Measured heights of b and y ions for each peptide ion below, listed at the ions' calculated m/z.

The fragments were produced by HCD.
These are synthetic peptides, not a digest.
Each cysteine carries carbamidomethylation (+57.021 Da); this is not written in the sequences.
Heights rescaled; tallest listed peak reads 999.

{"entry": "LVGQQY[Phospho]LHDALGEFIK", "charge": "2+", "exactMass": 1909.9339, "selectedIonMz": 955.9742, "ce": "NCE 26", "mz_values": [147.113, 213.160, 260.197, 407.265, 526.298, 536.308, 593.329, 706.413, 752.845, 769.328, 777.451, 826.379, 849.898, 882.412, 882.921, 892.477, 899.432, 1019.471, 1029.536, 1134.498, 1142.620, 1318.619, 1385.650, 1504.683, 1513.709, 1651.752], "intensity_values": [80, 80, 70, 120, 30, 20, 120, 40, 100, 60, 110, 140, 999, 80, 90, 120, 150, 40, 200, 70, 100, 90, 100, 80, 30, 30], "assignment": ["y1", "b2", "y2", "y3", "b5", "y4", "y5", "y6", "b13^2+", "b6", "y7", "b14^2+", "y14^2+", "b7", "b15^2+", "y8", "y15^2+", "b8", "y9", "b9", "y10", "b11", "y11", "b13", "y12", "b14"]}

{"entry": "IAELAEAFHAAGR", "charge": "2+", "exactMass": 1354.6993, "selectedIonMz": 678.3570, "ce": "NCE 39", "mz_values": [175.119, 185.128, 232.140, 303.178, 314.171, 329.675, 365.193, 374.215, 427.255, 429.714, 465.233, 511.274, 521.775, 586.296, 658.342, 729.379, 858.422, 929.459, 1042.543, 1171.585, 1242.623], "intensity_values": [130, 999, 80, 170, 799, 40, 50, 320, 20, 40, 80, 370, 40, 10, 310, 460, 440, 629, 230, 130, 90], "assignment": ["y1", "b2", "y2", "y3", "b3", "y6^2+", "y7^2+", "y4", "b4", "y8^2+", "y9^2+", "y5", "y10^2+", "y11^2+", "y6", "y7", "y8", "y9", "y10", "y11", "y12"]}

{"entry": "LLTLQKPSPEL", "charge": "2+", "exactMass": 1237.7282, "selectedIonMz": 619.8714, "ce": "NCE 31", "mz_values": [132.102, 227.175, 328.223, 358.197, 542.282, 554.324, 670.377, 798.436, 911.520, 1012.567, 1125.651], "intensity_values": [130, 629, 290, 529, 569, 70, 460, 480, 300, 999, 80], "assignment": ["y1", "b2", "b3", "y3", "y5", "b10^2+", "y6", "y7", "y8", "y9", "y10"]}

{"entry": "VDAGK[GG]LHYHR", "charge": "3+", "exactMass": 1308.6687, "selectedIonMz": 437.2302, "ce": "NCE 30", "mz_values": [175.119, 215.103, 306.654, 312.178, 363.196, 475.241, 484.265, 512.775, 548.294, 568.286, 605.807, 612.300, 725.384, 967.522, 1024.544], "intensity_values": [240, 220, 30, 240, 30, 350, 170, 370, 799, 30, 999, 450, 310, 20, 40], "assignment": ["y1", "b2", "y4^2+", "y2", "y5^2+", "y3", "y6^2+", "y7^2+", "y8^2+", "b9^2+", "y9^2+", "y4", "y5", "y6", "y7"]}

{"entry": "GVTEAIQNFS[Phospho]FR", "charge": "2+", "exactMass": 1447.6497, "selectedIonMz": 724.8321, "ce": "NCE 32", "mz_values": [157.097, 175.119, 258.145, 322.187, 458.225, 489.186, 991.440, 1062.477], "intensity_values": [639, 959, 899, 999, 579, 330, 440, 659], "assignment": ["b2", "y1", "b3", "y2", "b5", "y3", "y7", "y8"]}

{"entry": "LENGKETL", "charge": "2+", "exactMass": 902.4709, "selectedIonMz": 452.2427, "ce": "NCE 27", "mz_values": [132.102, 233.150, 243.134, 357.177, 386.695, 395.701, 490.287, 542.293, 547.309, 661.352, 671.336, 772.384, 790.394], "intensity_values": [120, 40, 609, 30, 40, 20, 40, 10, 150, 999, 40, 260, 350], "assignment": ["y1", "y2", "b2", "b3", "b7^2+", "y7^2+", "y4", "b5", "y5", "y6", "b6", "b7", "y7"]}

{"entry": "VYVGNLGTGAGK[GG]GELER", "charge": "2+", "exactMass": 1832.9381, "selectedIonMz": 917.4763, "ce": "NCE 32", "mz_values": [175.119, 263.139, 304.162, 362.207, 417.246, 419.229, 533.272, 546.288, 566.291, 594.802, 603.310, 646.356, 651.344, 708.365, 736.876, 786.410, 845.448, 867.942, 902.469, 973.506, 1030.528, 1131.575, 1188.597, 1301.681, 1415.724, 1472.745, 1571.814], "intensity_values": [90, 390, 40, 40, 90, 20, 30, 20, 20, 30, 190, 50, 50, 20, 40, 50, 50, 20, 240, 140, 380, 280, 999, 220, 100, 310, 100], "assignment": ["y1", "b2", "y2", "b3", "y3", "b4", "b5", "y4", "y10^2+", "y11^2+", "y5", "b6", "y12^2+", "y13^2+", "y14^2+", "y15^2+", "y6", "y16^2+", "y7", "y8", "y9", "y10", "y11", "y12", "y13", "y14", "y15"]}

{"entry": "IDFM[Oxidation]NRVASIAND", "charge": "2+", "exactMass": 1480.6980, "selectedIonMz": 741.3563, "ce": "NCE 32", "mz_values": [134.045, 229.118, 248.088, 319.125, 376.187, 397.187, 432.209, 446.721, 482.239, 525.755, 793.366, 845.448, 892.435, 959.490, 963.472, 1050.504, 1106.526, 1163.588, 1234.625], "intensity_values": [140, 320, 999, 410, 110, 80, 50, 90, 110, 170, 200, 70, 170, 140, 370, 779, 70, 380, 420], "assignment": ["y1", "b2", "y2", "y3", "b3", "b6^2+", "y4", "b7^2+", "b8^2+", "b9^2+", "b6", "y8", "b7", "y9", "b8", "b9", "y10", "b10", "b11"]}

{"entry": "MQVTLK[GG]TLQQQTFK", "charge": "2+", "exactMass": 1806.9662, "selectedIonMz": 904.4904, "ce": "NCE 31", "mz_values": [147.113, 260.106, 294.181, 359.175, 395.229, 460.222, 523.287, 573.307, 618.341, 651.346, 674.883, 725.407, 774.941, 779.405, 815.444, 892.489, 916.492, 993.536, 1235.674, 1348.758, 1449.806, 1548.874], "intensity_values": [80, 999, 110, 290, 140, 170, 120, 60, 140, 170, 90, 160, 130, 250, 120, 280, 50, 759, 529, 250, 370, 160], "assignment": ["y1", "b2", "y2", "b3", "y3", "b4", "y4", "b5", "y9^2+", "y5", "y10^2+", "y11^2+", "y12^2+", "y6", "b6", "y7", "b7", "y8", "y9", "y10", "y11", "y12"]}